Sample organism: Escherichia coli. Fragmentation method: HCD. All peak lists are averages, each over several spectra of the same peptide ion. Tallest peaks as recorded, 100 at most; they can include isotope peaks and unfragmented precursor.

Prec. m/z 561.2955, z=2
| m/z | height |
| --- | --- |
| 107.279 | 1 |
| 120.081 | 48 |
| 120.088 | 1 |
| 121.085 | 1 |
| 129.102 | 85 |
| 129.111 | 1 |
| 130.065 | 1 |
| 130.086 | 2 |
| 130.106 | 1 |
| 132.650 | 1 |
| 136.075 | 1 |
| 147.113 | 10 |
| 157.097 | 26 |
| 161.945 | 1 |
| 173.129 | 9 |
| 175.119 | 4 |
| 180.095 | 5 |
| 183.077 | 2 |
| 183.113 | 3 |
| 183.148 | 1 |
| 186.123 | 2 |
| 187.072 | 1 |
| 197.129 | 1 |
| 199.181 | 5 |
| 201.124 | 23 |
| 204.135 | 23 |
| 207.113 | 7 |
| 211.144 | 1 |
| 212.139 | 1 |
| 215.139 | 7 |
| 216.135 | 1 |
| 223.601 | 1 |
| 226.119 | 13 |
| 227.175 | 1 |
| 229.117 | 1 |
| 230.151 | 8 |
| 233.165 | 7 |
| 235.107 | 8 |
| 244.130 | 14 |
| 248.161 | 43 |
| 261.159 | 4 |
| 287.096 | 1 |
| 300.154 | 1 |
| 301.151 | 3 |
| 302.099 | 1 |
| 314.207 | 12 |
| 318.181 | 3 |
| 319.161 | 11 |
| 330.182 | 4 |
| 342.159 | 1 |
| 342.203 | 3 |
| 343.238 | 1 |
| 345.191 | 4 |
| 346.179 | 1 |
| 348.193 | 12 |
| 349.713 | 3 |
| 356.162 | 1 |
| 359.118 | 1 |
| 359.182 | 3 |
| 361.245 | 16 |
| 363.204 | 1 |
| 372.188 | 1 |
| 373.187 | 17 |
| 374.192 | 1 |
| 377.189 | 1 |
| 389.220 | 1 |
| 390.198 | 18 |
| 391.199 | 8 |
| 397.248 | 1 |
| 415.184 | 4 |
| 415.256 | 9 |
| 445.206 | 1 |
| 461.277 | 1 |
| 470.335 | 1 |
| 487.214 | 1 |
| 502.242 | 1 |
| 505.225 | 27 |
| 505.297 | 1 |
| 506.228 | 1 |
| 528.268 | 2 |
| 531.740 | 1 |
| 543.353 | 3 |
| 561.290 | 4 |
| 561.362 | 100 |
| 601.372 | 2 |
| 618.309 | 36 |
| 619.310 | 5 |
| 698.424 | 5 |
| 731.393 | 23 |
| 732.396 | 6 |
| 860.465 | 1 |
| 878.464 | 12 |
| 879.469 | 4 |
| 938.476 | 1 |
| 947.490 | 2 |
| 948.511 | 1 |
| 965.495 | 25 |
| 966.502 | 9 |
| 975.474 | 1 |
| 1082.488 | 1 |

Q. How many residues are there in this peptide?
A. Its length is 10 residues.

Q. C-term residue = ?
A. That is lysine (K).

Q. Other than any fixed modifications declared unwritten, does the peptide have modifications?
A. Yes, as follows: carbamylation on the N-terminus.

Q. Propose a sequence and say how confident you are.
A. [+43.0058]-ISFLIDADGK, probability 99%

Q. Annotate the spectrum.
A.
120.081  imm(F)
121.085  imm(F) M+1
129.102  a1
130.086  y1-NH3
147.113  y1
157.097  b1
186.123  y2-H2O
187.072  int(DA)
199.181  int(LI-CO)
201.124  int(ID-CO)
204.135  y2
207.113  int(SF-CO)
216.135  a2
226.119  b2-H2O
227.175  int(LI)
229.117  int(ID)
233.165  int(FL-CO)
235.107  int(SF)
244.130  b2
261.159  int(FL)
300.154  int(IDA)
301.151  y3-H2O
302.099  int(DAD)
319.161  y3
330.182  int(SFL-H2O)
342.203  int(LID)
348.193  int(SFL)
359.118  int(DADG)
363.204  a3
372.188  y4-H2O
373.187  b3-H2O
374.192  b3-H2O M+1
390.198  y4
391.199  y4 M+1
415.184  int(IDAD)
461.277  int(SFLI)
487.214  y5-H2O
505.225  y5
506.228  y5 M+1
561.290  precursor 2+
618.309  y6
619.310  y6 M+1
731.393  y7
732.396  y7 M+1
878.464  y8
879.469  y8 M+1
947.490  y9-H2O
965.495  y9
966.502  y9 M+1
975.474  b9